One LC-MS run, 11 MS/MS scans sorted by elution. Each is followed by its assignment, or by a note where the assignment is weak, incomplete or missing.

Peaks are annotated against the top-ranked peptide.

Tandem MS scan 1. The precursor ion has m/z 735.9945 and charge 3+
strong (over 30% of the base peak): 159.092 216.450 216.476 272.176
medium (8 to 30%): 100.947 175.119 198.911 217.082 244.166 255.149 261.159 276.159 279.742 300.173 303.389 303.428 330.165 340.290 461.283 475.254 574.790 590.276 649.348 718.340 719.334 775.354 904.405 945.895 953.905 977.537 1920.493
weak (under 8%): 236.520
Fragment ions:
| m/z | ion |
|---|---|
| 244.17 | y2 |
| 475.25 | y5 |
| 590.28 | y6 |
| 718.34 | y7 |
| 775.35 | y8 |
| 904.41 | y9 |
| 953.91 | y19 2+ |
| 300.17 | b2 |
| 272.18 | a2 |
| 159.09 | immonium W |
Best hit: WLNSGRGDEASEEGQN[+0.9840]GSSPK [fairly high]

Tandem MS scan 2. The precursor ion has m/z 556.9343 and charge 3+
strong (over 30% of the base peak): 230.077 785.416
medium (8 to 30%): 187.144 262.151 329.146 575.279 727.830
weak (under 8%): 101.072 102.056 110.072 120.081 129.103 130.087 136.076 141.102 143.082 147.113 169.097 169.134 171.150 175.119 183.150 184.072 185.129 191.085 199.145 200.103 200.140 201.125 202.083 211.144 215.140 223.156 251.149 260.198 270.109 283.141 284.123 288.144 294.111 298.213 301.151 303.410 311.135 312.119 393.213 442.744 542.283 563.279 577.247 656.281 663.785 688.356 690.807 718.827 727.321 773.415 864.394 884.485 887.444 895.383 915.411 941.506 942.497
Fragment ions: nothing assigned
Best hit: unassigned

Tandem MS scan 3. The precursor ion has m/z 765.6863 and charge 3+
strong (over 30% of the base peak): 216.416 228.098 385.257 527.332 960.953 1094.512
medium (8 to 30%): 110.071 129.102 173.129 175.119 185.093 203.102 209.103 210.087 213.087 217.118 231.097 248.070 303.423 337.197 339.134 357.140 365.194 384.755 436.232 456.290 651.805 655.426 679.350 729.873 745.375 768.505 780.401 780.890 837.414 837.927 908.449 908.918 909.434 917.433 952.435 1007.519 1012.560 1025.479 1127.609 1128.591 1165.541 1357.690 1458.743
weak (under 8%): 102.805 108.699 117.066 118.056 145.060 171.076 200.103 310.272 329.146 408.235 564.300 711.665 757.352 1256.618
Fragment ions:
| m/z | ion |
|---|---|
| 175.12 | y1 |
| 385.26 | y3 |
| 456.29 | y4 |
| 655.43 | y6 |
| 768.51 | y7 |
| 384.76 | y7 2+ |
| 1012.56 | y9 |
| 1127.61 | y10 |
| 564.30 | y10 2+ |
| 1357.69 | y12 |
| 679.35 | y12 2+ |
| 1458.74 | y13 |
| 729.87 | y13 2+ |
| 780.40 | y14 2+ |
| 837.41 | y15 2+ |
| 917.43 | y16 2+ |
| 960.95 | y17 2+ |
| 1025.48 | y18 2+ |
| 145.06 | b2 |
| 908.45 | y16-H2O 2+ |
| 908.92 | y16-NH3 2+ |
| 952.44 | y17-NH3 2+ |
| 228.10 | b3-H2O |
| 357.14 | b4-H2O |
| 117.07 | a2 |
| 185.09 | int. TT-H2O |
| 203.10 | int. TT |
| 213.09 | int. TE-H2O |
| 231.10 | int. TE |
| 248.07 | int. SC[+57.0215] |
Best hit: GSTESC[+57.0215]NTTTEDEDLK[+14.0157]GAPLR [low]

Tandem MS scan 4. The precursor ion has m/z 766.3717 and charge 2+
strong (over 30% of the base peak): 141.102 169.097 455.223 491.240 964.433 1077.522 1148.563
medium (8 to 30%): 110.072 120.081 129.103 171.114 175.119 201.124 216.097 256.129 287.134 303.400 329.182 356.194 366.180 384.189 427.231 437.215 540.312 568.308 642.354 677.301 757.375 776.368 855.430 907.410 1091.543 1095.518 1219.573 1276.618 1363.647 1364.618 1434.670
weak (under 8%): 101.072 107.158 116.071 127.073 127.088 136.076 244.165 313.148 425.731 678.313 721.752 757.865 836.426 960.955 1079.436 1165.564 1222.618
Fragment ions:
| m/z | ion |
|---|---|
| 175.12 | y1 |
| 491.24 | y4 |
| 677.30 | y6 |
| 776.37 | y7 |
| 907.41 | y8 |
| 964.43 | y9 |
| 1077.52 | y10 |
| 1148.56 | y11 |
| 1219.57 | y12 |
| 1276.62 | y13 |
| 1363.65 | y14 |
| 1434.67 | y15 |
| 169.10 | b2 |
| 256.13 | b3 |
| 313.15 | b4 |
| 384.19 | b5 |
| 455.22 | b6 |
| 568.31 | b7 |
| 855.43 | b10 |
| 366.18 | b5-H2O |
| 437.22 | b6-H2O |
| 141.10 | a2 |
| 356.19 | a5 |
| 427.23 | a6 |
| 540.31 | a7 |
| 757.38 | prec-H2O 2+ |
| 757.87 | prec-NH3 2+ |
| 171.11 | int. LG |
| 216.10 | int. ASG |
| 287.13 | int. ASGA |
Best hit: PASGAALGMVADC[+57.0215]GVR [high]

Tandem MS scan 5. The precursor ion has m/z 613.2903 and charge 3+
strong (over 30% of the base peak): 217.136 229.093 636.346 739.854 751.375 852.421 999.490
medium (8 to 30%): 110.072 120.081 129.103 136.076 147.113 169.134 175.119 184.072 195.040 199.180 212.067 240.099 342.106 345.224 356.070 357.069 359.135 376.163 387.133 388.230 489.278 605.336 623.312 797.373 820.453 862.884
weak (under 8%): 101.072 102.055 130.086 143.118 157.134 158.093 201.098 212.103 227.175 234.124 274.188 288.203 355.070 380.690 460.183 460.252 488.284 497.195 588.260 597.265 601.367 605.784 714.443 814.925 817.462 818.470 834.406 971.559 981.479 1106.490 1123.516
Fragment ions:
| m/z | ion |
|---|---|
| 175.12 | y1 |
| 345.22 | y3 |
| 460.25 | y4 |
| 623.31 | y5 |
| 380.69 | y6 2+ |
| 797.37 | y14 2+ |
| 862.88 | y15 2+ |
| 158.09 | y1-NH3 |
| 217.14 | a2 |
| 102.06 | immonium E |
| 110.07 | immonium H |
| 136.08 | immonium Y |
Best hit: IMDPNIVGSEHYDVAR, carrying a sodium ion in place of a proton (+21.982 Da) at an undetermined site [low]

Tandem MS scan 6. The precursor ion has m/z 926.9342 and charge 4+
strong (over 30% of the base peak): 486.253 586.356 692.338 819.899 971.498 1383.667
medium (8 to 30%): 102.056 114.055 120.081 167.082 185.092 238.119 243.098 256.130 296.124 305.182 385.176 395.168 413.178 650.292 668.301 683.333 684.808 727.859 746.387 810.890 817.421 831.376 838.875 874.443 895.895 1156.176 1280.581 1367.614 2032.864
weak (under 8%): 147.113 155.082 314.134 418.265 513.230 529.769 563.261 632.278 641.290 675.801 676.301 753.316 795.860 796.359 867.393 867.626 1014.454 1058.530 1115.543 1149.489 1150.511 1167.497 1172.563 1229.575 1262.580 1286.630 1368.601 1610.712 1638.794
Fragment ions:
| m/z | ion |
|---|---|
| 147.11 | y1 |
| 305.18 | y3 |
| 418.27 | y4 |
| 586.36 | y6 |
| 746.39 | y7 |
| 817.42 | y8 |
| 874.44 | y9 |
| 971.50 | y10 |
| 486.25 | y10 2+ |
| 1058.53 | y11 |
| 529.77 | y11 2+ |
| 1115.54 | y12 |
| 1172.56 | y13 |
| 1383.67 | y16 |
| 692.34 | y16 2+ |
| 727.86 | y17 2+ |
| 1638.79 | y19 |
| 819.90 | y19 2+ |
| 683.33 | y16-H2O 2+ |
| 810.89 | y19-H2O 2+ |
| 155.08 | int. PG |
| 167.08 | int. PS-H2O |
| 185.09 | int. PS |
| 238.12 | int. PSA-H2O |
| 256.13 | int. PSA |
| 296.12 | int. EPS-H2O |
| 314.13 | int. EPS |
| 413.18 | int. PGGGGS |
| 102.06 | immonium E |
| 120.08 | immonium F |
Best hit: MAEPSAATQSHSISSSSFGAEPSAPGGGGSPGAC[+57.0215]PALGTK with an M+3 precursor [fairly high]

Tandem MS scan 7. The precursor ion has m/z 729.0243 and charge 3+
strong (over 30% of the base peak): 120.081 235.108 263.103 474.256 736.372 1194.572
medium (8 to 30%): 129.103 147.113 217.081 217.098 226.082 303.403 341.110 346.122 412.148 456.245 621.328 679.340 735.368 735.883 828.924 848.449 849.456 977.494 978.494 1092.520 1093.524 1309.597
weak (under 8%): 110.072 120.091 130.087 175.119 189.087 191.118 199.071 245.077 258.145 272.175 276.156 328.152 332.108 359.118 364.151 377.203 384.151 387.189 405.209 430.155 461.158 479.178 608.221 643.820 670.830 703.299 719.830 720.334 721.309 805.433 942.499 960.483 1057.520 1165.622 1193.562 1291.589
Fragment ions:
| m/z | ion |
|---|---|
| 175.12 | y1 |
| 405.21 | y3 |
| 805.43 | y7 |
| 942.50 | y8 |
| 1057.52 | y9 |
| 643.82 | y11 2+ |
| 679.34 | y12 2+ |
| 735.88 | y13 2+ |
| 828.92 | y14 2+ |
| 359.12 | b3 |
| 430.16 | b4 |
| 670.83 | y12-NH3 2+ |
| 226.08 | b2-H2O |
| 341.11 | b3-H2O |
| 412.15 | b4-H2O |
| 110.07 | immonium H |
Best hit: ENDAVWLATQN[+0.9840]HSTLVTER [fairly high]

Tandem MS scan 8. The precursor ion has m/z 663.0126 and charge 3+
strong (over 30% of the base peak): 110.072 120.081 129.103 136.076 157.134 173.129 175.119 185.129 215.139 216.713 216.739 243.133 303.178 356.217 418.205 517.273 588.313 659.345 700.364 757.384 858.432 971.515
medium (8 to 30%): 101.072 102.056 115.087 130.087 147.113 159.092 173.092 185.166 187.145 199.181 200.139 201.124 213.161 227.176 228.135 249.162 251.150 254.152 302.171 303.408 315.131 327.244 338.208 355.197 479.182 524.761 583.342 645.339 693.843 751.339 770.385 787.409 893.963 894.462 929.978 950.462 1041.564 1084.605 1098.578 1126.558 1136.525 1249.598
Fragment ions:
| m/z | ion |
|---|---|
| 175.12 | y1 |
| 303.18 | y3 |
| 418.21 | y4 |
| 517.27 | y5 |
| 588.31 | y6 |
| 659.35 | y7 |
| 787.41 | y8 |
| 950.46 | y9 |
| 1136.53 | y11 |
| 1249.60 | y12 |
| 858.43 | y16 2+ |
| 185.13 | b2 |
| 700.36 | b13 2+ |
| 770.39 | y8-NH3 |
| 254.15 | b3-H2O |
| 355.20 | b4-H2O |
| 157.13 | a2 |
| 185.17 | int. LV-CO |
| 187.15 | int. TL-CO |
| 213.16 | int. LV |
| 215.14 | int. TL |
| 302.17 | int. STL |
| 101.07 | immonium Q |
| 102.06 | immonium E |
| 110.07 | immonium H |
| 136.08 | immonium Y |
Best hit: LASTLVH[+15.9949]LGEYQAAVDGAR [very low]

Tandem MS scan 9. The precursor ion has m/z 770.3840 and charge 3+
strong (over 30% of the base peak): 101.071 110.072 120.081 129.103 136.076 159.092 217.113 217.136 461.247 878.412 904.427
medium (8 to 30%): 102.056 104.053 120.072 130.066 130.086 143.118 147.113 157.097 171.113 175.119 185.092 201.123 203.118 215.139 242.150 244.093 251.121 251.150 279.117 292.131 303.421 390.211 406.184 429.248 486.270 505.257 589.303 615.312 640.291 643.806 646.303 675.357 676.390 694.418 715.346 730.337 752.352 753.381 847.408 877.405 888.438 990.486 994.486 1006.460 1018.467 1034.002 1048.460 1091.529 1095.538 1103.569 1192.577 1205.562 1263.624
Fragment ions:
| m/z | ion |
|---|---|
| 147.11 | y1 |
| 429.25 | y4 |
| 486.27 | y5 |
| 615.31 | y6 |
| 730.34 | y7 |
| 877.41 | y8 |
| 990.49 | y9 |
| 1103.57 | y10 |
| 715.35 | b6 |
| 878.41 | b7 |
| 1006.46 | b8 |
| 1205.56 | b10 |
| 847.41 | b14 2+ |
| 129.10 | y1-H2O |
| 130.09 | y1-NH3 |
| 101.07 | immonium Q |
| 102.06 | immonium E |
| 120.08 | immonium F |
| 136.08 | immonium Y |
Best hit: KTC[+57.0215]DPLYQQALLFDEGPQGK with an M+1 precursor [high]

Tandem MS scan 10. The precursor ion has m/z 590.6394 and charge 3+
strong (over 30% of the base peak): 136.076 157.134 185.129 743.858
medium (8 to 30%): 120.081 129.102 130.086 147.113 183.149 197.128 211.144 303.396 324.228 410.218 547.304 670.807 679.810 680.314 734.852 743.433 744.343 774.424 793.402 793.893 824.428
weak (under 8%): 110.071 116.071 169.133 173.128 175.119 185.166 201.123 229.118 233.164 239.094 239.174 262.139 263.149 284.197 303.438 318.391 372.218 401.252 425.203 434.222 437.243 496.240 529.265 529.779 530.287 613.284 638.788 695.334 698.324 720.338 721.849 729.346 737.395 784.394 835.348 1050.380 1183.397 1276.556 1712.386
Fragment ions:
| m/z | ion |
|---|---|
| 147.11 | y1 |
| 262.14 | y2 |
| 425.20 | y3 |
| 613.28 | y5 |
| 638.79 | y11 2+ |
| 695.33 | y12 2+ |
| 743.86 | y13 2+ |
| 496.24 | y13 3+ |
| 793.40 | y14 2+ |
| 529.27 | y14 3+ |
| 185.13 | b2 |
| 284.20 | b3 |
| 129.10 | y1-H2O |
| 130.09 | y1-NH3 |
| 734.85 | y13-H2O 2+ |
| 784.39 | y14-H2O 2+ |
| 157.13 | a2 |
| 169.13 | int. VP-CO |
| 183.15 | int. PI-CO |
| 197.13 | int. VP |
| 211.14 | int. PI |
| 324.23 | int. PIL |
| 136.08 | immonium Y |
Best hit: AIVPILLDANVSTYDK with a calcium ion in place of two protons (+37.947 Da) (unlocalised) [fairly high]

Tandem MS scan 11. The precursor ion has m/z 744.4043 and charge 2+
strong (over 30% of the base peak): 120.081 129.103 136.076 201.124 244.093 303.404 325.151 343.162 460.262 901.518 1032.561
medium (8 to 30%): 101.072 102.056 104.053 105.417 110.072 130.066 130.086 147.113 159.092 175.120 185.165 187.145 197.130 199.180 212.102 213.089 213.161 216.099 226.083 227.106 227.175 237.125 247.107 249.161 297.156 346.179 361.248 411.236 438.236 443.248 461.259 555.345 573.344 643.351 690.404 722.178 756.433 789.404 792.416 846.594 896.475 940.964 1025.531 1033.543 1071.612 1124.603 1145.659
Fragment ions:
| m/z | ion |
|---|---|
| 147.11 | y1 |
| 460.26 | y4 |
| 573.34 | y5 |
| 901.52 | y8 |
| 1032.56 | y9 |
| 244.09 | b2 |
| 343.16 | b3 |
| 129.10 | y1-H2O |
| 130.09 | y1-NH3 |
| 346.18 | y3-NH3 |
| 226.08 | b2-H2O |
| 325.15 | b3-H2O |
| 438.24 | b4-H2O |
| 102.06 | a1 |
| 216.10 | a2 |
| 101.07 | immonium Q |
| 104.05 | immonium M |
Best hit: ENVIMSQILPCIK [high]

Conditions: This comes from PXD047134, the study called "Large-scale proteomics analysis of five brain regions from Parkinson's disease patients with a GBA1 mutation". Species sampled: Homo sapiens. Conditions of this sample: material: brain tissue; clinical group: idiopathic Parkinson's disease. The peptides come from proteins digested with trypsin. Measured on Q Exactive HF (HCD).